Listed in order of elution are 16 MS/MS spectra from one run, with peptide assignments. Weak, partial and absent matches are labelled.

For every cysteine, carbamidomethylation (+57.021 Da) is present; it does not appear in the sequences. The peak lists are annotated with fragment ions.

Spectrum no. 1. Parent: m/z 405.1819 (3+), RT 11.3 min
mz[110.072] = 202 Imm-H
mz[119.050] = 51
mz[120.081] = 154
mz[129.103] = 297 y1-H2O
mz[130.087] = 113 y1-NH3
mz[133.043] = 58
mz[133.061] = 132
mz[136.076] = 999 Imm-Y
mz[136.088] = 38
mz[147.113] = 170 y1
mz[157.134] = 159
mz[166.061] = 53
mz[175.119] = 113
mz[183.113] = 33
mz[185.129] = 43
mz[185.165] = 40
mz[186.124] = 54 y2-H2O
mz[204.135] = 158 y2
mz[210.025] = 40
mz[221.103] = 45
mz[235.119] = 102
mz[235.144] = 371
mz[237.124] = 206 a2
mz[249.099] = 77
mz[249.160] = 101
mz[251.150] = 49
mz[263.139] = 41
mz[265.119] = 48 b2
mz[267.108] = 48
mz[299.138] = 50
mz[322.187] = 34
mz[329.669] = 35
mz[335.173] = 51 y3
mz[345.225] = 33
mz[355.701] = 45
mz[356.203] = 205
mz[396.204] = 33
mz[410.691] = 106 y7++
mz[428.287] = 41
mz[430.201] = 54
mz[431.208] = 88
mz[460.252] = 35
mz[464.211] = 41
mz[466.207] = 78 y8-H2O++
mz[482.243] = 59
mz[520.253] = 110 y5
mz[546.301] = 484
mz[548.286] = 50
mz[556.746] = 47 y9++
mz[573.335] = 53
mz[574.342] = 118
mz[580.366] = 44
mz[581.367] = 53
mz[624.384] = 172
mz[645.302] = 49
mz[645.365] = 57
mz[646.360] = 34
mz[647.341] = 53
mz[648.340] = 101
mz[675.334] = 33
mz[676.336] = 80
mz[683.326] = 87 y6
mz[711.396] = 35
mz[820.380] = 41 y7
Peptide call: TYEHYNAMGK 99%
Formula: C53H76N14O17S
Measured neutral mass: 1212.524 Da

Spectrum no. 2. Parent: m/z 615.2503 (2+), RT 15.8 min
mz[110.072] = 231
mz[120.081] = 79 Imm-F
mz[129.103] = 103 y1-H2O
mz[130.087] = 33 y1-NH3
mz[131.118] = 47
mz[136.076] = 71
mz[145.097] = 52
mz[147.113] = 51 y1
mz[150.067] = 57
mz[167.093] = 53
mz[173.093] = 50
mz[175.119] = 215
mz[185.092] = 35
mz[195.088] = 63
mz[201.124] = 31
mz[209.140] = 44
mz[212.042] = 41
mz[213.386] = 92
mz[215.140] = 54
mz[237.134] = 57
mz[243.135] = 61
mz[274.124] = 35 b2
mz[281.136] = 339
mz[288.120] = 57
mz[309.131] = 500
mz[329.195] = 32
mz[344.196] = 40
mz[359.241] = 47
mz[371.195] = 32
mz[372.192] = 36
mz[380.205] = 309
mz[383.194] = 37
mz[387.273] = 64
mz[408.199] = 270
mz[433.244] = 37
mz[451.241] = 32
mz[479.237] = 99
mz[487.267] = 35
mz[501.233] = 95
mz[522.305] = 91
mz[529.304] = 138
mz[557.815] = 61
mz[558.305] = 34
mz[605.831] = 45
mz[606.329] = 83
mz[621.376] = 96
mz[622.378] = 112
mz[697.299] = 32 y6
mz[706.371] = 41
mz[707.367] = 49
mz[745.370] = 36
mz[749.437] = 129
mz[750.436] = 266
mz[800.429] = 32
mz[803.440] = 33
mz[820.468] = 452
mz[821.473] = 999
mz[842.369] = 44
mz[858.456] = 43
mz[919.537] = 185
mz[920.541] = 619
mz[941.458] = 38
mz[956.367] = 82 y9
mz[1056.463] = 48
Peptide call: LCSGDGADFCK 90%
Formula: C49H76N14O19S2
Measured neutral mass: 1228.486 Da
Another precursor seems to contribute: GGGHVAQVYAIR/2 at m/z 614.33, with y1 175.119, b4 309.131, y3 359.241, b5 408.199, b6 479.237, y4 522.305, y5 621.376, y7 820.468, y8 919.537

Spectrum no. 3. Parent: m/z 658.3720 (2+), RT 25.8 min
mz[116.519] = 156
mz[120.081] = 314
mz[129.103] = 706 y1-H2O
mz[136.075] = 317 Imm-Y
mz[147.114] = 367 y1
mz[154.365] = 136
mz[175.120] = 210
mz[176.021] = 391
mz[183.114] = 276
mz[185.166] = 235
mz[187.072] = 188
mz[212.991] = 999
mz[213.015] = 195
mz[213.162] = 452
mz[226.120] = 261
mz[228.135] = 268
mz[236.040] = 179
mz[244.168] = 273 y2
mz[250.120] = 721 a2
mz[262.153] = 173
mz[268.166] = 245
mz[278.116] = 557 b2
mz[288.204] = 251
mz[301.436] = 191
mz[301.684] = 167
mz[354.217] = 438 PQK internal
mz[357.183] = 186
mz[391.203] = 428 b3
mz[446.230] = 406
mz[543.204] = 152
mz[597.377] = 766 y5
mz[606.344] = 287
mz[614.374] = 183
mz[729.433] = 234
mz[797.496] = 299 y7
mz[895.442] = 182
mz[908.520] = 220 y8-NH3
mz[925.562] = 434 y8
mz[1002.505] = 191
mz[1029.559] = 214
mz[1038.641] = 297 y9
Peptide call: NYLQSLPQKPK 99%
Formula: C60H98N16O17
Measured neutral mass: 1314.729 Da

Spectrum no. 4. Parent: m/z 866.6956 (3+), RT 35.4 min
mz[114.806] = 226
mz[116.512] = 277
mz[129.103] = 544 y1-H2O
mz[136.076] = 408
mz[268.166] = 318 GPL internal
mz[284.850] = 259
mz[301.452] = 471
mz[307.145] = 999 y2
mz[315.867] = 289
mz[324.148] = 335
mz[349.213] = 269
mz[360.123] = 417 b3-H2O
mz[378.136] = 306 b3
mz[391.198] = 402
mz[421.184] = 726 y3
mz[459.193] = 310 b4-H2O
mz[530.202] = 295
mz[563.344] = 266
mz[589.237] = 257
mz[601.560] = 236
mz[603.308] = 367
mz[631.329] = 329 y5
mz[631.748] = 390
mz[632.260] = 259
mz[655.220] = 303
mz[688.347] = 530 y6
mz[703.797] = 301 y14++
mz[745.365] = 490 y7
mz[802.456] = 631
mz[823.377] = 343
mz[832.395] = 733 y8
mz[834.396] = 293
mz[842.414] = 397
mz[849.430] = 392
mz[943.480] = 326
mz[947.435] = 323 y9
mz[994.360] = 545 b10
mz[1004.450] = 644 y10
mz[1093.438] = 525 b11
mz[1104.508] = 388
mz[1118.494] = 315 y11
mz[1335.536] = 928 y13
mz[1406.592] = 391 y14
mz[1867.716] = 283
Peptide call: ETM[Oxidation]VCAGGDGVVAGCNGDSGGPLNCK 99%
Formula: C100H164N32O41S4
Measured neutral mass: 2597.065 Da

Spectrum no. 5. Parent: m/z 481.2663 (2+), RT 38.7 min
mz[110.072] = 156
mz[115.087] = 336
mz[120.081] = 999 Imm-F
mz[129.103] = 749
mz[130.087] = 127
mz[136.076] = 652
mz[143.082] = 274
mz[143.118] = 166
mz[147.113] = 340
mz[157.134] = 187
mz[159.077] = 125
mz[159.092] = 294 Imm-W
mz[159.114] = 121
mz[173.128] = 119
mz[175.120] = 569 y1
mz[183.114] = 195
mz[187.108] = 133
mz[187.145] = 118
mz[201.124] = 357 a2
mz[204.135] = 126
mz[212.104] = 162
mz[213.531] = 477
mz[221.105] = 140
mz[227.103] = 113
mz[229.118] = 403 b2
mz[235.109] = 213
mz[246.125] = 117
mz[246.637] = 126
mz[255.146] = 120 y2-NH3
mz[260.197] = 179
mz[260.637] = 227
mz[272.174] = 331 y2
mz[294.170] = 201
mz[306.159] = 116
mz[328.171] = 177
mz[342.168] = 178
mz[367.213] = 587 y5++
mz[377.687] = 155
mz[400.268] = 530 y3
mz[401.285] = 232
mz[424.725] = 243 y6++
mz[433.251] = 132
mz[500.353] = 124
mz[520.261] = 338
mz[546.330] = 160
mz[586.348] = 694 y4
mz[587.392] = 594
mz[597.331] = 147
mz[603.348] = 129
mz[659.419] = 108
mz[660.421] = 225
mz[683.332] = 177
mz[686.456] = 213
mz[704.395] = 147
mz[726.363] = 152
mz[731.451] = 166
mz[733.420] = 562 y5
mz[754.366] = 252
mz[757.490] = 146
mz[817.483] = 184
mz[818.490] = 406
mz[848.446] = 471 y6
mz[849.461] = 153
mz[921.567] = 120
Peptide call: LDFWKPR 99%
Formula: C47H68N12O10
Measured neutral mass: 960.518 Da
Another precursor seems to contribute: RHPEYAVSVLLR/3 at m/z 480.61, with b2 294.170, b4 520.261, y5 587.392, b5 683.332, y6 686.456, b6 754.366

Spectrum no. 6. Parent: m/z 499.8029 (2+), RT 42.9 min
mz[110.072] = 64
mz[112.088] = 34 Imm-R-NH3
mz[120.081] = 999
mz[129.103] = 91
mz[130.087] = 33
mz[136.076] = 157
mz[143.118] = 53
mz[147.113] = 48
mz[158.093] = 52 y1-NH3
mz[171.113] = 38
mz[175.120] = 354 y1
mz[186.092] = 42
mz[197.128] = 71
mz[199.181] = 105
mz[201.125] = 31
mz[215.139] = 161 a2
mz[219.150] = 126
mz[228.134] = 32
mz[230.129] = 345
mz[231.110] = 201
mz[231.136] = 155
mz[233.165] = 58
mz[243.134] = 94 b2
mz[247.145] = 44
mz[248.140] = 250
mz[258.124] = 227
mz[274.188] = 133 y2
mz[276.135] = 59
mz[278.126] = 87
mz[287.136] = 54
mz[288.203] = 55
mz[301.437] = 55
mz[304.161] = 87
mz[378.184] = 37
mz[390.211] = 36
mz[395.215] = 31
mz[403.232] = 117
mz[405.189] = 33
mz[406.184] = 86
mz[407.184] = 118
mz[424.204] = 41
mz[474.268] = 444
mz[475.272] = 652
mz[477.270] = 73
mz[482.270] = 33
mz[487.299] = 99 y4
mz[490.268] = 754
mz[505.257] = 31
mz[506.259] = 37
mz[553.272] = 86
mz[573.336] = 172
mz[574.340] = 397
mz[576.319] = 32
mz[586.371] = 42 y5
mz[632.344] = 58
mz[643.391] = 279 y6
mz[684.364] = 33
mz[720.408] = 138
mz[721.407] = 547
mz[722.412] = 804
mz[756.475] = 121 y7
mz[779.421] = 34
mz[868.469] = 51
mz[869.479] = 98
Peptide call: ELIGVVNVR 90%
Formula: C44H79N13O13
Measured neutral mass: 997.591 Da

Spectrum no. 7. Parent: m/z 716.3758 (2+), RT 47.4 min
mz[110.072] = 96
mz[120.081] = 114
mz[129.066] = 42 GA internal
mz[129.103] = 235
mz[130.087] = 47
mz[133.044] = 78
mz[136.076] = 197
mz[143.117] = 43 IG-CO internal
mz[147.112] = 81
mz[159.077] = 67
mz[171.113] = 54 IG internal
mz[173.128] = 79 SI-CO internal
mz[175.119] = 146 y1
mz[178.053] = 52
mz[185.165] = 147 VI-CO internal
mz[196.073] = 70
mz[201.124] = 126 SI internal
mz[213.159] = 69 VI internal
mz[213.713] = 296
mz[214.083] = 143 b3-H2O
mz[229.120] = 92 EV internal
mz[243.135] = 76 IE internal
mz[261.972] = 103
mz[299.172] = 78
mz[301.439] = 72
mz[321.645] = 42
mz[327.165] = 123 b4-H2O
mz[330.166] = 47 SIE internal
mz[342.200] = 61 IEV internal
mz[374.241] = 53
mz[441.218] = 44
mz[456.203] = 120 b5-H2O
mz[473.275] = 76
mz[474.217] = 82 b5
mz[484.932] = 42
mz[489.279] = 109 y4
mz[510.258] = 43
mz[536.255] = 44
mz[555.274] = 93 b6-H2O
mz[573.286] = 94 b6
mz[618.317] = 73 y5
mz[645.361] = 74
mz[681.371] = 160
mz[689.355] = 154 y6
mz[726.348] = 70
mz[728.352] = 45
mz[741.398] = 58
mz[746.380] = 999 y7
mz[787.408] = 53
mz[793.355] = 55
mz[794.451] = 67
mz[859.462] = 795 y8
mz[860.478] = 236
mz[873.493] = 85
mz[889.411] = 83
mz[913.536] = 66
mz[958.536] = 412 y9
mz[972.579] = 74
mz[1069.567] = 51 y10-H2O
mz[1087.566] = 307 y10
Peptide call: GSSIEVIGAESLNR 99%
Formula: C59H102N18O23
Measured neutral mass: 1430.737 Da

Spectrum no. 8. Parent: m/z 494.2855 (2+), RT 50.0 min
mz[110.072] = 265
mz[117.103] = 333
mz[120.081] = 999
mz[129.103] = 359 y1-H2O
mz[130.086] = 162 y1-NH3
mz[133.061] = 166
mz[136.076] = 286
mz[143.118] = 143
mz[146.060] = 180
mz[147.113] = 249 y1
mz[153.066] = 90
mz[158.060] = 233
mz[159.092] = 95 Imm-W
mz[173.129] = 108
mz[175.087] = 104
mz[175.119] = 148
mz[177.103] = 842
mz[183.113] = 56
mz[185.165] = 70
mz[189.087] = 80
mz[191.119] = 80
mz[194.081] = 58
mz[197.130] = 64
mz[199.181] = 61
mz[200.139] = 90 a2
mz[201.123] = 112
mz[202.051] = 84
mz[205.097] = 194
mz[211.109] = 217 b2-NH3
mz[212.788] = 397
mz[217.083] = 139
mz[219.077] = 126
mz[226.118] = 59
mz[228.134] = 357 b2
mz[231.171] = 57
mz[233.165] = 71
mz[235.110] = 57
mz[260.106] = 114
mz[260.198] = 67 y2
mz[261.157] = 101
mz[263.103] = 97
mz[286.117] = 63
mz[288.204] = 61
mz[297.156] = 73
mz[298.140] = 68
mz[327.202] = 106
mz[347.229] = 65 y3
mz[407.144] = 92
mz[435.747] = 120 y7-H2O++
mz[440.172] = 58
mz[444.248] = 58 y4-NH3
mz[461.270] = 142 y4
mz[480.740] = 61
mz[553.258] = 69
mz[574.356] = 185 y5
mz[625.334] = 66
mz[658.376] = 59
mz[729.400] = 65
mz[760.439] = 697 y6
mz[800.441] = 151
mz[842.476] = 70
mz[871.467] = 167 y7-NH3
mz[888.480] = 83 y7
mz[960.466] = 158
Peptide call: VQWLNSLK 99%
Formula: C46H74N12O12
Measured neutral mass: 986.556 Da

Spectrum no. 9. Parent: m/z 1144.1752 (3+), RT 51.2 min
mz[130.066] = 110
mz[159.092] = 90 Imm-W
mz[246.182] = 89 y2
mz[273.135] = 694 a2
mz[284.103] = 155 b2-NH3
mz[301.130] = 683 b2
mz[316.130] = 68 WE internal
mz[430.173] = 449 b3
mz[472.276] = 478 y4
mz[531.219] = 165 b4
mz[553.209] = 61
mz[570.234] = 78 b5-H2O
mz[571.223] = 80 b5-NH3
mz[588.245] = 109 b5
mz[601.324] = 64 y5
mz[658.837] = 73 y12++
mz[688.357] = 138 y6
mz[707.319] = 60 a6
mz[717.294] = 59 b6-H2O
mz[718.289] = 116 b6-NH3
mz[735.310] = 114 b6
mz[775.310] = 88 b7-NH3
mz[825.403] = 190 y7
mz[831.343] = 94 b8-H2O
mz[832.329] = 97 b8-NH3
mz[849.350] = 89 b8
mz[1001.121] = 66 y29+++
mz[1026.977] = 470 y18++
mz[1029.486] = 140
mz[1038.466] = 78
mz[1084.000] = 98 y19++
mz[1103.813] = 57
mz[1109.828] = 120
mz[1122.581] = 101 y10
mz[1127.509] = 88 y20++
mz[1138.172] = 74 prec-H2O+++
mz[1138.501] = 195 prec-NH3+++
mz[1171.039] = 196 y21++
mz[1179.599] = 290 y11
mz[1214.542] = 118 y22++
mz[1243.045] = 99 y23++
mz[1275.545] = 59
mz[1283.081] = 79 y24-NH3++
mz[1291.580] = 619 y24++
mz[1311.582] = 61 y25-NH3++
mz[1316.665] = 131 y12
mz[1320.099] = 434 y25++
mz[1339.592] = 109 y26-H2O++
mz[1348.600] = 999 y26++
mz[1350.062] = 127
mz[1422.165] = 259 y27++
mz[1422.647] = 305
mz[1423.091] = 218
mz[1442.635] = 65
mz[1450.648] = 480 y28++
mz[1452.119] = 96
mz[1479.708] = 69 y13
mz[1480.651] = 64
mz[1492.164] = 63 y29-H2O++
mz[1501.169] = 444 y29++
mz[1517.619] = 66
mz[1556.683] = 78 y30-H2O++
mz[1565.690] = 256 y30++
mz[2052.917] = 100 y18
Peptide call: NWETGFGGPGSSSNPCSQTYHGPSIHSEPEVK 99%
Formula: C147H212N42O52S
Measured neutral mass: 3429.504 Da

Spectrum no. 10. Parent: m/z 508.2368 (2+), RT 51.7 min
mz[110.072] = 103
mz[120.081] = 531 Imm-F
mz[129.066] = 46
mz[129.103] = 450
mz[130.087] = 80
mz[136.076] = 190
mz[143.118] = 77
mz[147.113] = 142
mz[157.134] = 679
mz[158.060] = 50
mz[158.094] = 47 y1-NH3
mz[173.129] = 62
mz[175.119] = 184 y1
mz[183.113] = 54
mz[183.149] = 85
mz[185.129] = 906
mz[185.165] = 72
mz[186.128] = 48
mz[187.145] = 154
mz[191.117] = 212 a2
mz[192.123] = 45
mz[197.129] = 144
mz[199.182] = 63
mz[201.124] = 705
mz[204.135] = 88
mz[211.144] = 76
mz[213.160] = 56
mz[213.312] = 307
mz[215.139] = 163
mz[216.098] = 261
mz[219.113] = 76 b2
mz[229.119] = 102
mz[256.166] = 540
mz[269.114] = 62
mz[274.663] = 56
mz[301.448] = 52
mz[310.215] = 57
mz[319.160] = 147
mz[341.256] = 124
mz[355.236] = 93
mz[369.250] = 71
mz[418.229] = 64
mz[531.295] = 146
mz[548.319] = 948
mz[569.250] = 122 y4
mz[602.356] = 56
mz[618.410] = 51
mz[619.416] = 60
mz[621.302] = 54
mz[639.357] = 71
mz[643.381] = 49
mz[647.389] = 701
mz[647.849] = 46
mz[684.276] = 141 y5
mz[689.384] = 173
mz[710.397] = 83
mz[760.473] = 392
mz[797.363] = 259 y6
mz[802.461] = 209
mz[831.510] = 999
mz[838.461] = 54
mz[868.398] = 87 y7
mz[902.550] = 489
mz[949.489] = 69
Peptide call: FALDSFCR 90%
Formula: C45H66N12O13S
Measured neutral mass: 1014.459 Da

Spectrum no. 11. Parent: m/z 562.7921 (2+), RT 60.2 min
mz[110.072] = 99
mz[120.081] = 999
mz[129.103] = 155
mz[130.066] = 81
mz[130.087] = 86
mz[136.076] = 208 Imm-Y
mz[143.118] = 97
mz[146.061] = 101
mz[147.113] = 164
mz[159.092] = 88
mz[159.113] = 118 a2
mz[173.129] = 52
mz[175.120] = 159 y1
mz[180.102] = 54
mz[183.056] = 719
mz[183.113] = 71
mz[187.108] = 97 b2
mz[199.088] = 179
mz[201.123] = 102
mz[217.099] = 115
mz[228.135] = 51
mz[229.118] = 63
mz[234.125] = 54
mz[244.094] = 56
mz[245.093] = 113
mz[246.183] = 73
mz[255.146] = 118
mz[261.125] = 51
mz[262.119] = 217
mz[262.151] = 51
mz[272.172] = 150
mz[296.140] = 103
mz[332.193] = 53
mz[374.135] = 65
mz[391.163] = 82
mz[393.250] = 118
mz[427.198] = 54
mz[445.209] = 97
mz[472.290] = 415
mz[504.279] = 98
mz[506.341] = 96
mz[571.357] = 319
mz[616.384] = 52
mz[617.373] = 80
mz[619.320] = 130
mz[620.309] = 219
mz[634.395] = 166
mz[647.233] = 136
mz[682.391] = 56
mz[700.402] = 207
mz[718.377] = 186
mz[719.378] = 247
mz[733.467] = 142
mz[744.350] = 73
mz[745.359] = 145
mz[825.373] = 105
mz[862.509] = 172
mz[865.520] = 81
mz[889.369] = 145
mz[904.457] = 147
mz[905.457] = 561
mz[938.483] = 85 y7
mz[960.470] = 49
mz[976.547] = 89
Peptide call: SVLNMIYER 40% or LSGFVIEACK selected as M+1 15%
Measured neutral mass: 1123.570 Da
Another precursor seems to contribute: FNEVQLFVK/2 at m/z 562.31, with y1 147.113, y2 246.183, b2 262.119, b3 391.163, y3 393.250, y5 634.395, y7 862.509, y8 976.547

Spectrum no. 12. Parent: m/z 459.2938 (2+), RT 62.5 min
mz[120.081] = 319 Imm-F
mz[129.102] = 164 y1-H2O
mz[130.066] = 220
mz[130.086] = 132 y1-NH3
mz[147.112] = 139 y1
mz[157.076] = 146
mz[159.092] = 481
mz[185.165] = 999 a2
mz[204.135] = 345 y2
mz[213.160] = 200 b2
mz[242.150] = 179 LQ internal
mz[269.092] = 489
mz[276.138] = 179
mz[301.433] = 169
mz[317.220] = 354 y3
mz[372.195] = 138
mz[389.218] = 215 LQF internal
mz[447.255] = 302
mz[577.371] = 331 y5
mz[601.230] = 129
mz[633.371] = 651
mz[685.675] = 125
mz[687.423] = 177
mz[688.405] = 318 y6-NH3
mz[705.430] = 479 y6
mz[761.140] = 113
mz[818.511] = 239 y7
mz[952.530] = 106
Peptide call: VLQFLLGK 99%
Formula: C45H76N10O10
Measured neutral mass: 916.573 Da

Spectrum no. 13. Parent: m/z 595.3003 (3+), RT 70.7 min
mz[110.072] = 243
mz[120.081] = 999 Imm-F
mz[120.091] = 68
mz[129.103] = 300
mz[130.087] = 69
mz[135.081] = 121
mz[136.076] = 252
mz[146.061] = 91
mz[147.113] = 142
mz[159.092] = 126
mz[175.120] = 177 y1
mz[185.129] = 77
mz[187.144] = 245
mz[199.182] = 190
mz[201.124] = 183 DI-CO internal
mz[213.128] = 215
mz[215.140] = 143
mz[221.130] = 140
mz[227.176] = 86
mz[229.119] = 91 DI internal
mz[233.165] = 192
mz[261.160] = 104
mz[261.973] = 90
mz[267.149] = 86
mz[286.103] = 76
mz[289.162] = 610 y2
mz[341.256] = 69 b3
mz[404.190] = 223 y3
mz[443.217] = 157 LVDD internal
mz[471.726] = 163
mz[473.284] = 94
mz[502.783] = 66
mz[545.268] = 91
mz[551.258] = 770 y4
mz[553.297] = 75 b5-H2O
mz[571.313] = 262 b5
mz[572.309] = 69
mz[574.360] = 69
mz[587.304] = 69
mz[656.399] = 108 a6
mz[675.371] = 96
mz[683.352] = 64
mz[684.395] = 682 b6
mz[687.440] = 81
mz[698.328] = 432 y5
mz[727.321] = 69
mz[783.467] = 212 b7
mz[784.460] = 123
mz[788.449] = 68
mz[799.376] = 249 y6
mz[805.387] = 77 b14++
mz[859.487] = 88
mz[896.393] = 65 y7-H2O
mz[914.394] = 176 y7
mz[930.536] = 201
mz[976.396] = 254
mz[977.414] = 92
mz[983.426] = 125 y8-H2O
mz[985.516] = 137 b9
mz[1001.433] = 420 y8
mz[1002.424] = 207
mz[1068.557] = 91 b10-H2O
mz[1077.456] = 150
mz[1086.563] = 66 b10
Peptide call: KLVDDIVSDTFFDNR 99%
Formula: C79H122N20O27
Measured neutral mass: 1782.879 Da

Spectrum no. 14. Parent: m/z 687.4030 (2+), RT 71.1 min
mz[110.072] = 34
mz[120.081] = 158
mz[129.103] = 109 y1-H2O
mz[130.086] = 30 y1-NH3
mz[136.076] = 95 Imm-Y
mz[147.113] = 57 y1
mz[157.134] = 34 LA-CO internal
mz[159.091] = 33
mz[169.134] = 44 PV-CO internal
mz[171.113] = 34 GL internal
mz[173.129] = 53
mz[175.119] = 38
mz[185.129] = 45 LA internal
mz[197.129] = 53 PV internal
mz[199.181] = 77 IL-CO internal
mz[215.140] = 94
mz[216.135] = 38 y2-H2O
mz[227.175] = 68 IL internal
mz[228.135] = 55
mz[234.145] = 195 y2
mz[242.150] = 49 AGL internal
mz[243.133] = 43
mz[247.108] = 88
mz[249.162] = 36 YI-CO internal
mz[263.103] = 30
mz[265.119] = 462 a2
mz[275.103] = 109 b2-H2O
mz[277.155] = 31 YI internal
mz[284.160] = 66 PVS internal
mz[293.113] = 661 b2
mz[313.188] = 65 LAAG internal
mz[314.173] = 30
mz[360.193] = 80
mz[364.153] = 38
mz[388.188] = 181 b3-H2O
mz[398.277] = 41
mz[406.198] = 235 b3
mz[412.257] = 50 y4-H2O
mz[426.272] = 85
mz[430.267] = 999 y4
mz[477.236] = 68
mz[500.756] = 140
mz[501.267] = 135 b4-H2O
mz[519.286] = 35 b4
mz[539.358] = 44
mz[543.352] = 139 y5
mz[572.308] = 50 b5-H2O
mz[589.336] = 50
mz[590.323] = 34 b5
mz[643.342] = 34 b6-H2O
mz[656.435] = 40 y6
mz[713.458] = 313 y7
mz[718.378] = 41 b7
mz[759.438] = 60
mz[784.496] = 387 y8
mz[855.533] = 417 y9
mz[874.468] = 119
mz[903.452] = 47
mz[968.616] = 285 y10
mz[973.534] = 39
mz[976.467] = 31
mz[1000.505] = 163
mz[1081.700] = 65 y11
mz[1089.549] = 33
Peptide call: EYILAAGLLPVSK 99%
Formula: C65H108N14O18
Measured neutral mass: 1372.791 Da

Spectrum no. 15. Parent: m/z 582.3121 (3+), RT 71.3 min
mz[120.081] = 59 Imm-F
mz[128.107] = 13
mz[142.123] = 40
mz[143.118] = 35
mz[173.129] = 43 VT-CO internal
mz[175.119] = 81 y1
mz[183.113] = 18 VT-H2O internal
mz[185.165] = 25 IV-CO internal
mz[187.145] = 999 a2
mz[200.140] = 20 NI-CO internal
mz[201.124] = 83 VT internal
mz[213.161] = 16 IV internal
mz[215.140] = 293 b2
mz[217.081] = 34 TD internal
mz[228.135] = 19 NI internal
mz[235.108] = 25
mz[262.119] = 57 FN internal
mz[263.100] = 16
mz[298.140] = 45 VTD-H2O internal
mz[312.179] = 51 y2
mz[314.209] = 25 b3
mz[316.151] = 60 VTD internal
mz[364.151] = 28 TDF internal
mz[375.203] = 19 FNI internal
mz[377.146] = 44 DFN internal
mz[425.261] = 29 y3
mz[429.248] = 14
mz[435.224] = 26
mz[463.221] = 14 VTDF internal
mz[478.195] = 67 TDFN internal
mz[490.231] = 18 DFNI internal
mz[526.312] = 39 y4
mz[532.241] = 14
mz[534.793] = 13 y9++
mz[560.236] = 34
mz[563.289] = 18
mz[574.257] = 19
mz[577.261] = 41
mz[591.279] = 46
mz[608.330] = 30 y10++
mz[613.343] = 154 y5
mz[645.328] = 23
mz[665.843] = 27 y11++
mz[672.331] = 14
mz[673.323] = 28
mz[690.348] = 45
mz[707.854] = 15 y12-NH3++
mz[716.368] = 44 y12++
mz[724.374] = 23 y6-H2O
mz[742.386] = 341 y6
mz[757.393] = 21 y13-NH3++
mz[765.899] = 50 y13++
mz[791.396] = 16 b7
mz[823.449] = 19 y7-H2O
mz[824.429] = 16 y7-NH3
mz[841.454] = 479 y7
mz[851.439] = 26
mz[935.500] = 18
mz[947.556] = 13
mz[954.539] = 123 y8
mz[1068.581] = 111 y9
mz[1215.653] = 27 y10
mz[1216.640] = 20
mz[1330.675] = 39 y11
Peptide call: TIVTDFNIVESTLHR 99%
Formula: C77H125N21O25
Measured neutral mass: 1743.914 Da

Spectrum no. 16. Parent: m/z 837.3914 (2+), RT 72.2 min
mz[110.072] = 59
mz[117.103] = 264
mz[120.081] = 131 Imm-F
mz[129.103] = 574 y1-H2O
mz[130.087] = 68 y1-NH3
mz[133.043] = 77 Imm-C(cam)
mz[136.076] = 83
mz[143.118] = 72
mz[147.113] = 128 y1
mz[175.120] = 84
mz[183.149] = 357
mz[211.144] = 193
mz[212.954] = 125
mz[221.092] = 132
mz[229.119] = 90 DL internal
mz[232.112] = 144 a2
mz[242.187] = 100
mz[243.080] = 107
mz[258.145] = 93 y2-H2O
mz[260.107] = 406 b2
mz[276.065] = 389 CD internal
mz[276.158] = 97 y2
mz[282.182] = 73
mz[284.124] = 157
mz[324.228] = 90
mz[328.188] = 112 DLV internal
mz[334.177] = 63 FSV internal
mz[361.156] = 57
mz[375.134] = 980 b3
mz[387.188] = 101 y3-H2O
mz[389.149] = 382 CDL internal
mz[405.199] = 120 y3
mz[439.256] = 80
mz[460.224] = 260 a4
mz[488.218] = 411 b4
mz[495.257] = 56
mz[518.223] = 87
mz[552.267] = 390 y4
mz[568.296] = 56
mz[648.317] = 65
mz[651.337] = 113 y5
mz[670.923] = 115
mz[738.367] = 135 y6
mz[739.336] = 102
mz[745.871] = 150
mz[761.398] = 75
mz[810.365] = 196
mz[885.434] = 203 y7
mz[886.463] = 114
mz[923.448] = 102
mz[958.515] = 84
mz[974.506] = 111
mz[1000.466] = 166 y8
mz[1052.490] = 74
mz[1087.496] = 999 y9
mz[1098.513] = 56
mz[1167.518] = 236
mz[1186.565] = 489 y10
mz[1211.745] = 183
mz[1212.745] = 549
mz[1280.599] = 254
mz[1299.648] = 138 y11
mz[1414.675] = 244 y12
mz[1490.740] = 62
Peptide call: VCDLVSDFSVFEEK 99%
Formula: C74H112N16O26S
Measured neutral mass: 1672.768 Da

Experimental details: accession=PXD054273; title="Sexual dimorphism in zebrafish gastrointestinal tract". The analysed material came from Danio rerio. Label-free proteomics of the zebrafish gastrointestinal tract to identify proteins underlying sexual dimorphism in digestion, absorption and drug metabolism. Conditions of this sample: material: gastrointestinal tract. The enzyme used for digestion was trypsin. Run on Q Exactive HF, fragmented with HCD.